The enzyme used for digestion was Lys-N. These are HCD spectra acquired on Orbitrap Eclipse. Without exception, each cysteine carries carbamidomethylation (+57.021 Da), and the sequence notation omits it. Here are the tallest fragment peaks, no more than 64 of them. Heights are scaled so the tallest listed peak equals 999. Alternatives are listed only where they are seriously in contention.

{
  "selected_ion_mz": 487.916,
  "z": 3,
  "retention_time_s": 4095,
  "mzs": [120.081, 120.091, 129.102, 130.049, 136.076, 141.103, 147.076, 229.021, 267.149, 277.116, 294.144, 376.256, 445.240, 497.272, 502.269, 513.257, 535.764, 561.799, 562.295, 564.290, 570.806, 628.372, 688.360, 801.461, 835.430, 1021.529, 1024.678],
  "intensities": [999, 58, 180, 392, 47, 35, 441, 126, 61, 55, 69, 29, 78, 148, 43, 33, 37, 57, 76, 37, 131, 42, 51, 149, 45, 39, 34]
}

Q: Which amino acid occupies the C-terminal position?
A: Glutamine, Q.

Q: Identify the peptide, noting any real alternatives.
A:
- KGSATKDFSVFFQ (confidence 99%)

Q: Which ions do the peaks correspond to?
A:
y1 +Q	147.076
y2 +F	294.144
b5	445.240
b7 +KD	688.360
b8 +F	835.430
b10 +SV	1021.529
y1-NH3	130.049
y2-NH3	277.116
imm. F	120.081

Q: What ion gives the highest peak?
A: It is imm. F at m/z 120.081: the immonium ion of phenylalanine.